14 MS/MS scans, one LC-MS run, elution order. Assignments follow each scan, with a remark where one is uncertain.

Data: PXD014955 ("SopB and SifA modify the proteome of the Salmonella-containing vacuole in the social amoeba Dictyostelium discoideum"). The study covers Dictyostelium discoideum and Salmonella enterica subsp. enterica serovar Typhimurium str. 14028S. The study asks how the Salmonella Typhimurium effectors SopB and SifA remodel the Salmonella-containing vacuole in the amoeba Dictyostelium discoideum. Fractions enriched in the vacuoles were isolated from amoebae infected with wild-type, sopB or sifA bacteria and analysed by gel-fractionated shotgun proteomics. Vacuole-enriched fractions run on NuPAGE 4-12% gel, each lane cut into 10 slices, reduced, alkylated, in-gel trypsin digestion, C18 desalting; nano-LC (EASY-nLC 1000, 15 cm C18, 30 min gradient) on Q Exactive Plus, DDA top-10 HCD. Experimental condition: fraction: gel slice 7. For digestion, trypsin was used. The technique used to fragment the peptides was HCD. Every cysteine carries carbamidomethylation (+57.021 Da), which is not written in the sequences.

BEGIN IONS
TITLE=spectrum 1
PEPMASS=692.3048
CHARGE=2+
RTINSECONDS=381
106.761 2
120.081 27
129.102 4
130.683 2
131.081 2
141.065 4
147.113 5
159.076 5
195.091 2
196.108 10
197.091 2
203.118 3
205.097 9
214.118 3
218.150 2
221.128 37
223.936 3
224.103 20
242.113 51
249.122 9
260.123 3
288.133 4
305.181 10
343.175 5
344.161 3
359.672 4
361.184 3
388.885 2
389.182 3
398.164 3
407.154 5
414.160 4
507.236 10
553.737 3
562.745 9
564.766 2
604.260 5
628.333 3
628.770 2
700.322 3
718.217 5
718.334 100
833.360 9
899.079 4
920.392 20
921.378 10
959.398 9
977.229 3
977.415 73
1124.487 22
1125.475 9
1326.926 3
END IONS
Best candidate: GTTFGSDPNSDSAK
Match probability: 99%
Not ruled out: n/a
Formula: C56H86N16O25
Bond coverage: 10 of 13
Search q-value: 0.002
Taxon: Dictyostelium discoideum
Precursor neutral mass: 1382.595 Da
Fragment matches: 120.08 imm F, 129.10 y_1-H2O, 131.08 a_2, 141.07 b_2-H2O, 147.11 y_1, 159.08 b_2, 205.10 int(FG), 218.15 y_2, 221.13 int(TF-CO), 242.11 b_3-H2O, 249.12 int(TF), 260.12 b_3, 305.18 y_3, 359.67 y_7++, 389.18 b_4-H2O, 407.15 int(FGSD), 414.16 int(SDPN), 507.24 y_5, 553.74 y_11-H2O++, 562.75 y_11++, 604.26 y_6-NH3, 700.32 y_7-H2O, 718.33 y_7, 833.36 y_8, 920.39 y_9, 959.40 y_10-H2O, 977.42 y_10, 1124.49 y_11

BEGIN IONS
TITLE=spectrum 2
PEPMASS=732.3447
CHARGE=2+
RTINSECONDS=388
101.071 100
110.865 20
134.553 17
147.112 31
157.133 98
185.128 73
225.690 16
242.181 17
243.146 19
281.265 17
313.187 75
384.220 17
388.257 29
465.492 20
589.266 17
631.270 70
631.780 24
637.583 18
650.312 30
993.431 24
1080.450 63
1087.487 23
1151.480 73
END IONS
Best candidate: ALQASNNDM(+15.99)DGAIK
Match probability: 95%
Not ruled out: n/a
Formula: C58H98N18O24S
Bond coverage: 7 of 13
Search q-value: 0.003
Taxon: Dictyostelium discoideum
Precursor neutral mass: 1462.675 Da
Fragment matches: 101.07 imm Q, 147.11 y_1, 157.13 a_2, 185.13 b_2, 313.19 b_3, 384.22 b_4, 388.26 y_4, 631.27 y_12-H2O++, 631.78 y_12-NH3++, 650.31 y_6, 993.43 y_9, 1080.45 y_10, 1151.48 y_11

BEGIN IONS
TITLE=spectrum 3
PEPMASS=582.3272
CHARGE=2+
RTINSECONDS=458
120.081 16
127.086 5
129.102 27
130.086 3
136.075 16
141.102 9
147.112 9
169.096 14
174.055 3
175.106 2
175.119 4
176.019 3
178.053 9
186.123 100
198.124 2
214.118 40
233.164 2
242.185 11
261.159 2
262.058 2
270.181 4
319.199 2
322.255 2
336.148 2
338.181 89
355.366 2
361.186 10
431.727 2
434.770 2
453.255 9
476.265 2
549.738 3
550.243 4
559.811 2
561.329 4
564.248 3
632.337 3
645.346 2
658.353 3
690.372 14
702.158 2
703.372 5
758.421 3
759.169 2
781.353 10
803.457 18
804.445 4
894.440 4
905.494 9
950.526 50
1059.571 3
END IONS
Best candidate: no peptide assigned
Precursor neutral mass: 1162.640 Da

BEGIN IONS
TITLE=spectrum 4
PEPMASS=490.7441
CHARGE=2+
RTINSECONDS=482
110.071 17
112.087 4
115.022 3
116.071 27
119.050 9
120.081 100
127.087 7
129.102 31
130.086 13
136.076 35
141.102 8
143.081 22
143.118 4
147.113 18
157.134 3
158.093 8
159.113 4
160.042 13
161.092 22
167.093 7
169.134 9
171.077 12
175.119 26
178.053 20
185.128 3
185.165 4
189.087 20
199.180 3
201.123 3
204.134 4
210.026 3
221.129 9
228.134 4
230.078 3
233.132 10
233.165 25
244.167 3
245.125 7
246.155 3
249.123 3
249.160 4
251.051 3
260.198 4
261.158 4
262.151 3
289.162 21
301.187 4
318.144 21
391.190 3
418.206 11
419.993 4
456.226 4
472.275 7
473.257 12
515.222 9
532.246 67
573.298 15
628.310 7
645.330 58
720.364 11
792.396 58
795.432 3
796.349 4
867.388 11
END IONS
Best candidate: STFLNENR
Match probability: 98%
Not ruled out: n/a
Formula: C41H65N13O15
Bond coverage: 6 of 7
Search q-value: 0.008
Taxon: Dictyostelium discoideum
Precursor neutral mass: 979.474 Da
Fragment matches: 112.09 imm R-NH3, 120.08 imm F, 158.09 y_1-NH3, 161.09 a_2, 171.08 b_2-H2O, 175.12 y_1, 189.09 b_2, 221.13 int(TF-CO), 228.13 int(LN), 233.17 int(FL-CO), 249.12 int(TF), 261.16 int(FL), 289.16 y_2, 318.14 b_3-H2O, 418.21 y_3, 515.22 y_4-NH3, 532.25 y_4, 645.33 y_5, 792.40 y_6

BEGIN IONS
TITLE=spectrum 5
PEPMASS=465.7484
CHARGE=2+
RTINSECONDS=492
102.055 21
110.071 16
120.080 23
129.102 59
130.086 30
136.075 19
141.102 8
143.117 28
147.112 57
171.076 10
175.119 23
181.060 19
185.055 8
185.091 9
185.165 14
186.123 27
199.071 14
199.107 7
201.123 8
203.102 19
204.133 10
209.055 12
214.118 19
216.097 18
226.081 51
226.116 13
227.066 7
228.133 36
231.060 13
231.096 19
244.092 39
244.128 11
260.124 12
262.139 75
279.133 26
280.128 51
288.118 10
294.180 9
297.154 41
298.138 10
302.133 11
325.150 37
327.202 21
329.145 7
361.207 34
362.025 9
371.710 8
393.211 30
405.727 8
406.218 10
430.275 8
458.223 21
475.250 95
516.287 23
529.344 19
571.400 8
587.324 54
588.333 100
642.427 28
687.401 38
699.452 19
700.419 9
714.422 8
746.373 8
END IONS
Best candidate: ENVLNVDK
Match probability: 99%
Not ruled out: n/a
Formula: C39H67N11O15
Bond coverage: 6 of 7
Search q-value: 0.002
Taxon: Dictyostelium discoideum
Precursor neutral mass: 929.482 Da
Fragment matches: 102.06 a_1, 129.10 y_1-H2O, 130.09 y_1-NH3, 147.11 y_1, 186.12 int(NV-CO), 214.12 int(NV), 216.10 a_2, 226.08 b_2-H2O, 227.07 b_2-NH3, 228.13 int(LN), 244.09 b_2, 244.13 y_2-H2O, 262.14 y_2, 325.15 b_3-H2O, 327.20 int(NVL), 329.15 int(NVD), 361.21 y_3, 458.22 y_4-NH3, 475.25 y_4, 588.33 y_5, 687.40 y_6

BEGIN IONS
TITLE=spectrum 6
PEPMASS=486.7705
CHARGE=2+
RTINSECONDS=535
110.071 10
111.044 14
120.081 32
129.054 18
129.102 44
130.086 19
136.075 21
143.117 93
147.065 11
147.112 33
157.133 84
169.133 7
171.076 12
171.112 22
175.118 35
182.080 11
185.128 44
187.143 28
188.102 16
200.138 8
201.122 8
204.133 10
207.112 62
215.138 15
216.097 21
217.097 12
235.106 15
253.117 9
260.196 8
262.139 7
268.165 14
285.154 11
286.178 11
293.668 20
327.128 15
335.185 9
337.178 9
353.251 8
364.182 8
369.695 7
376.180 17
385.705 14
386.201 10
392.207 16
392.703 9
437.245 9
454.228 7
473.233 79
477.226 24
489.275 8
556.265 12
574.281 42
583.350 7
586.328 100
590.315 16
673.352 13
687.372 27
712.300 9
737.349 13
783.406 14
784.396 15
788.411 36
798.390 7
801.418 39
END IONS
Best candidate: ALTLTPNDK
Match probability: 98%
Not ruled out: n/a
Formula: C42H73N11O15
Bond coverage: 7 of 8
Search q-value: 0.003
Taxon: Dictyostelium discoideum
Precursor neutral mass: 971.526 Da
Fragment matches: 129.10 y_1-H2O, 130.09 y_1-NH3, 147.11 y_1, 157.13 a_2, 185.13 b_2, 262.14 y_2, 268.17 b_3-H2O, 286.18 b_3, 327.13 int(PND), 335.19 y_6-H2O++, 376.18 y_3, 385.71 y_7-H2O++, 473.23 y_4, 556.27 y_5-H2O, 574.28 y_5, 788.41 y_7

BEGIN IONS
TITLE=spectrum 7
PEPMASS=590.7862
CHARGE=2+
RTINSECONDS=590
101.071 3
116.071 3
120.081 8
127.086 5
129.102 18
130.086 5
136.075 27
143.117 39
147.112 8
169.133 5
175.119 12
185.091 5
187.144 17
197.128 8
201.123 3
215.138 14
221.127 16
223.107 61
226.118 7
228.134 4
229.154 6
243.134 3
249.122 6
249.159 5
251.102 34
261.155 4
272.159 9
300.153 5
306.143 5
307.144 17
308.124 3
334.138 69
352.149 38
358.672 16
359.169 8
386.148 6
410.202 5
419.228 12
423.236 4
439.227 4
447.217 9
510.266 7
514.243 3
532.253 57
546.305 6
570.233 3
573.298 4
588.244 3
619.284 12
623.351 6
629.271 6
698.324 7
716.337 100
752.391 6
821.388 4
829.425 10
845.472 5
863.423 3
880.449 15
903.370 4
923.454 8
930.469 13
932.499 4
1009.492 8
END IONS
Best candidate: SYTLPSPQCK
Match probability: 99%
Not ruled out: n/a
Formula: C51H81N13O17S
Bond coverage: 7 of 9
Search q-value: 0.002
Taxon: Dictyostelium discoideum
Precursor neutral mass: 1179.558 Da
Fragment matches: 101.07 imm Q, 129.10 y_1-H2O, 130.09 y_1-NH3, 136.08 imm Y, 147.11 y_1, 185.09 int(PS), 187.14 int(TL-CO), 197.13 int(TL-H2O), 215.14 int(TL), 223.11 a_2, 226.12 int(PQ), 251.10 b_2, 307.14 y_2, 334.14 b_3-H2O, 352.15 b_3, 358.67 y_6++, 386.15 int(PQC), 410.20 int(PSPQ), 514.24 y_4-H2O, 532.25 y_4, 570.23 int(PSPQC), 619.28 y_5, 698.32 y_6-H2O, 716.34 y_6, 829.43 y_7, 930.47 y_8

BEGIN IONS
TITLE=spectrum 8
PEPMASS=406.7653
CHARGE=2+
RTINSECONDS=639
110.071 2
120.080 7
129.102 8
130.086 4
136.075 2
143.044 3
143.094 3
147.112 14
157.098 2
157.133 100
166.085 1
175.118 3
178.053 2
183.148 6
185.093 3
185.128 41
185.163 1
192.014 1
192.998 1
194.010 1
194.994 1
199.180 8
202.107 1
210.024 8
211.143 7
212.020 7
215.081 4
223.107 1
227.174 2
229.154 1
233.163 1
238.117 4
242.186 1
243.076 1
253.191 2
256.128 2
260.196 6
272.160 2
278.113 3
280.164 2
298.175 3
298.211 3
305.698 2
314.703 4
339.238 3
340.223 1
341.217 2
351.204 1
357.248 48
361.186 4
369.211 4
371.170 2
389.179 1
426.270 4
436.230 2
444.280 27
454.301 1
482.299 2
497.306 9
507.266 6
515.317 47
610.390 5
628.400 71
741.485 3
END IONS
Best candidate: ALIASPLK
Match probability: 99%
Not ruled out: n/a
Formula: C38H69N9O10
Bond coverage: 7 of 7
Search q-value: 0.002
Taxon: Dictyostelium discoideum
Precursor neutral mass: 811.516 Da
Fragment matches: 129.10 y_1-H2O, 130.09 y_1-NH3, 147.11 y_1, 157.13 a_2, 183.15 int(PL-CO), 185.09 int(SP), 185.13 b_2, 199.18 int(LI-CO), 211.14 int(PL), 227.17 int(LI), 238.12 int(ASP-H2O), 242.19 y_2-H2O, 256.13 int(ASP), 260.20 y_2, 272.16 int(IAS), 280.16 int(SPL-H2O), 298.18 int(SPL), 298.21 b_3, 305.70 y_6-H2O++, 314.70 y_6++, 339.24 y_3-H2O, 340.22 y_3-NH3, 357.25 y_3, 369.21 int(IASP), 426.27 y_4-H2O, 444.28 y_4, 497.31 y_5-H2O, 515.32 y_5, 610.39 y_6-H2O, 628.40 y_6, 741.49 y_7

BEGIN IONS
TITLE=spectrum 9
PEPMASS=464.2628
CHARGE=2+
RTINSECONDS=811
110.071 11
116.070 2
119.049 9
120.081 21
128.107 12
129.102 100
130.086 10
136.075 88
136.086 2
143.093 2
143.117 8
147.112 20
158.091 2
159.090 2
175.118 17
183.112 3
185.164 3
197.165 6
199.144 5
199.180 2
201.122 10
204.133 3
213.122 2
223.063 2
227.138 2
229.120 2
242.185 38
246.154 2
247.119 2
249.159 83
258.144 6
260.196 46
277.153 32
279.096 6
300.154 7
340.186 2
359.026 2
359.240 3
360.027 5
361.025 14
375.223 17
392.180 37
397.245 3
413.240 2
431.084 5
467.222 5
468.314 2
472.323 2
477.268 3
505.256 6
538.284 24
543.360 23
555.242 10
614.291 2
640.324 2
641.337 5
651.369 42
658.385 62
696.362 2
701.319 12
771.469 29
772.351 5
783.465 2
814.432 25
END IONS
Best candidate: IYIYDLK
Match probability: 90%
Not ruled out: n/a
Formula: C46H70N8O12
Bond coverage: 6 of 6
Precursor neutral mass: 926.511 Da
Fragment matches: 129.10 y_1-H2O, 130.09 y_1-NH3, 136.08 imm Y, 147.11 y_1, 242.19 y_2-H2O, 249.16 a_2, 260.20 y_2, 277.15 b_2, 279.10 int(YD), 375.22 y_3, 392.18 int(IYD), 538.28 y_4, 555.24 int(YIYD), 651.37 y_5, 814.43 y_6

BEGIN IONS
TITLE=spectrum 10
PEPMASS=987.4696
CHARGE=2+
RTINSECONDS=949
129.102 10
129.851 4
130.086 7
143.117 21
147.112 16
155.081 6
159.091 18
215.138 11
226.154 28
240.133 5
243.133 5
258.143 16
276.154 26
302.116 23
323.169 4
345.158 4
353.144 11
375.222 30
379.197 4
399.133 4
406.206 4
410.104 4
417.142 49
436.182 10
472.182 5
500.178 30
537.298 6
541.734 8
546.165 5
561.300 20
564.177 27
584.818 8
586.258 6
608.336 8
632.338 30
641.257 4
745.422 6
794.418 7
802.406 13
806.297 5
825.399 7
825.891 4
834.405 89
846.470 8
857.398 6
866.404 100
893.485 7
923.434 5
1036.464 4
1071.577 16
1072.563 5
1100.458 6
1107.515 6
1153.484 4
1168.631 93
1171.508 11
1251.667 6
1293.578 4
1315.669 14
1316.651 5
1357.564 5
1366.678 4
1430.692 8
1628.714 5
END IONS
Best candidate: ELPGM(+15.99)DM(+15.99)PPQTIAWVEK
Match probability: 99%
Not ruled out: n/a
Formula: C87H136N20O28S2
Bond coverage: 12 of 16
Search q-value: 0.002
Taxon: Dictyostelium discoideum
Precursor neutral mass: 1972.925 Da
Fragment matches: 129.10 y_1-H2O, 130.09 y_1-NH3, 147.11 y_1, 155.08 int(PG), 159.09 imm W, 215.14 a_2, 243.13 b_2, 258.14 y_2-H2O, 276.15 y_2, 302.12 int(PGM(+15.99)), 323.17 int(PPQ), 375.22 y_3, 379.20 b_4-H2O, 410.10 int(M(+15.99)DM(+15.99)), 417.14 int(PGM(+15.99)D), 537.30 int(PPQTI), 561.30 y_4, 564.18 int(PGM(+15.99)DM(+15.99)), 584.82 y_10++, 608.34 int(PPQTIA), 632.34 y_5, 641.26 b_6-H2O, 745.42 y_6, 806.30 b_7, 834.41 y_15-CH4SO++, 846.47 y_7, 857.40 y_15-H2O++, 866.40 y_15++, 1071.58 y_9, 1168.63 y_10, 1251.67 y_11-CH4SO, 1315.67 y_11, 1430.69 y_12

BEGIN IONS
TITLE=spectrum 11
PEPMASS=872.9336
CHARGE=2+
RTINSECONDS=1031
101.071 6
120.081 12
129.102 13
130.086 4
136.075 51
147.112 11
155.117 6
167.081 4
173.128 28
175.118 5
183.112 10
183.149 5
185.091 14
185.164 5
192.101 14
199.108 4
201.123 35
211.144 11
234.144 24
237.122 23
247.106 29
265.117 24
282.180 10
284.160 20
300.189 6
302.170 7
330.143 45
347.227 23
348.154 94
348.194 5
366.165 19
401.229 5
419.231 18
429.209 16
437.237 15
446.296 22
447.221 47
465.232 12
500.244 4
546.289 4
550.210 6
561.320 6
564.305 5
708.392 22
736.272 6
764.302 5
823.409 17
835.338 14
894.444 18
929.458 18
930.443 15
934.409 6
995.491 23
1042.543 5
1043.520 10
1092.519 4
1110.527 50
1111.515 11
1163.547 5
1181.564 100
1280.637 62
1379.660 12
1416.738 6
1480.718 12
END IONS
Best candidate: YTTVVADTADFDVLSK
Match probability: 99%
Not ruled out: n/a
Formula: C78H121N17O28
Bond coverage: 14 of 15
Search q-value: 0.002
Taxon: Dictyostelium discoideum
Precursor neutral mass: 1743.853 Da
Fragment matches: 120.08 imm F, 129.10 y_1-H2O, 130.09 y_1-NH3, 136.08 imm Y, 147.11 y_1, 173.13 int(TV-CO), 183.11 int(TV-H2O), 201.12 int(TV), 234.14 y_2, 237.12 a_2, 247.11 b_2-H2O, 265.12 b_2, 282.18 int(TVV-H2O), 284.16 int(TTV-H2O), 300.19 int(TVV), 302.17 int(TTV), 347.23 y_3, 348.15 b_3-H2O, 366.17 b_3, 437.24 a_4, 446.30 y_4, 447.22 b_4-H2O, 465.23 b_4, 546.29 b_5-H2O, 561.32 y_5, 564.31 b_5, 708.39 y_6, 823.41 y_7, 894.44 y_8, 995.49 y_9, 1092.52 y_10-H2O, 1110.53 y_10, 1163.55 y_11-H2O, 1181.56 y_11, 1280.64 y_12

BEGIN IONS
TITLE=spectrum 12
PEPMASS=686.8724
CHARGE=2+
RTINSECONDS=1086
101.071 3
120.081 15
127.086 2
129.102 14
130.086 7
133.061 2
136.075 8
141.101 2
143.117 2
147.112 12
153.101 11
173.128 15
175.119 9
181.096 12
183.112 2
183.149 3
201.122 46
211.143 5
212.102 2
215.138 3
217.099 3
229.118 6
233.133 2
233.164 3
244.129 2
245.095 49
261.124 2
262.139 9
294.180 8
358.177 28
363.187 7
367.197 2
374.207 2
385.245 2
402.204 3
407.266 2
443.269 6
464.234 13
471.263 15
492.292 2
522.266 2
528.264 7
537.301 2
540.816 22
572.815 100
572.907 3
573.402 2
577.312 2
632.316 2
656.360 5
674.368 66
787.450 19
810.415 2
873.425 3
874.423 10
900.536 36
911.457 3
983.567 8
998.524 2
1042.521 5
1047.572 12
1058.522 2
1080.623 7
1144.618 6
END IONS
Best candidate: DIPM(+15.99)LLPITTDK
Match probability: 99%
Not ruled out: n/a
Formula: C61H105N13O20S
Bond coverage: 10 of 11
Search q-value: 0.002
Precursor neutral mass: 1371.730 Da
Fragment matches: 129.10 y_1-H2O, 130.09 y_1-NH3, 147.11 y_1, 183.15 int(IP-CO), 201.12 a_2, 211.14 int(IP), 215.14 int(IT), 217.10 int(PM(+15.99)-CO), 229.12 b_2, 233.13 int(M(+15.99)L-CO), 244.13 y_2-H2O, 245.10 int(PM(+15.99)), 261.12 int(M(+15.99)L), 262.14 y_2, 358.18 int(IPM(+15.99)), 363.19 y_3, 374.21 int(M(+15.99)LL), 464.23 y_4, 471.26 int(IPM(+15.99)L), 528.26 int(PITTD), 540.82 y_10-CH4SO++, 572.82 y_10++, 577.31 y_5, 656.36 y_6-H2O, 674.37 y_6, 787.45 y_7, 900.54 y_8, 983.57 y_9-CH4SO, 1047.57 y_9, 1080.62 y_10-CH4SO, 1144.62 y_10

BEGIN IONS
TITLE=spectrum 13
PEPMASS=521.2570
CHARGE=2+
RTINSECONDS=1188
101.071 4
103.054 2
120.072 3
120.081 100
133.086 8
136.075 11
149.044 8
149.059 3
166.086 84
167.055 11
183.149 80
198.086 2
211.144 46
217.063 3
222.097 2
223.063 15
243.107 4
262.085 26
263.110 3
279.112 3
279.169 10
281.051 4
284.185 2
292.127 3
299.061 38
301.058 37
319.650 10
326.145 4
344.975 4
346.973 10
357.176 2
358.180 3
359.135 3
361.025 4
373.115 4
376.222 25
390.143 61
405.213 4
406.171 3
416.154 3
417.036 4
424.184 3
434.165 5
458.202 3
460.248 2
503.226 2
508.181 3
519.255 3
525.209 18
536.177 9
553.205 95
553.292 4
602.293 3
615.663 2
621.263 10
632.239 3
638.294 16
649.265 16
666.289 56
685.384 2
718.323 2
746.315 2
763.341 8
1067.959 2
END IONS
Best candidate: M(+15.99)NQYIPIF
Match probability: 95%
Not ruled out: n/a
Formula: C49H72N10O13S
Bond coverage: 6 of 7
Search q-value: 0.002
Taxon: Dictyostelium discoideum
Precursor neutral mass: 1040.499 Da
Fragment matches: 101.07 imm Q, 120.08 imm F, 136.08 imm Y, 166.09 y_1, 183.15 int(IP-CO), 198.09 b_2-CH4SO, 211.14 int(IP), 243.11 int(NQ), 262.09 b_2, 279.17 y_2, 292.13 int(QY), 326.15 b_3-CH4SO, 373.12 b_3-NH3, 376.22 y_3, 390.14 b_3, 405.21 int(QYI), 406.17 int(NQY), 519.26 int(NQYI), 525.21 a_4, 536.18 b_4-NH3, 553.21 b_4, 602.29 b_5-CH4SO, 638.29 a_5, 649.27 b_5-NH3, 666.29 b_5, 746.32 b_6-NH3, 763.34 b_6

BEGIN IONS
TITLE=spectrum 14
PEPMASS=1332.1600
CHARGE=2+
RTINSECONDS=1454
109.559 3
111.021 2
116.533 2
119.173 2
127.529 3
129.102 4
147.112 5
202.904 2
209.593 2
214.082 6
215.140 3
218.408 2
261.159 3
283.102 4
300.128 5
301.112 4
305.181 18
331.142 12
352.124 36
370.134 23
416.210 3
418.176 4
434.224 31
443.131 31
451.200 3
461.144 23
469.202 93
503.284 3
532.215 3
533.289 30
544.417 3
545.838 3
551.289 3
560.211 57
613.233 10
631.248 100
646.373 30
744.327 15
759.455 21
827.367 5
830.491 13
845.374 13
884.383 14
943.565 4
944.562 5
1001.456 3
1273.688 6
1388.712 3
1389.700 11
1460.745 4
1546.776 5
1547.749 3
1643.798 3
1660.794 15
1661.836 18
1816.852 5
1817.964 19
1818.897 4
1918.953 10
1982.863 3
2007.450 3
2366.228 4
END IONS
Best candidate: no reliable match
Precursor neutral mass: 2662.305 Da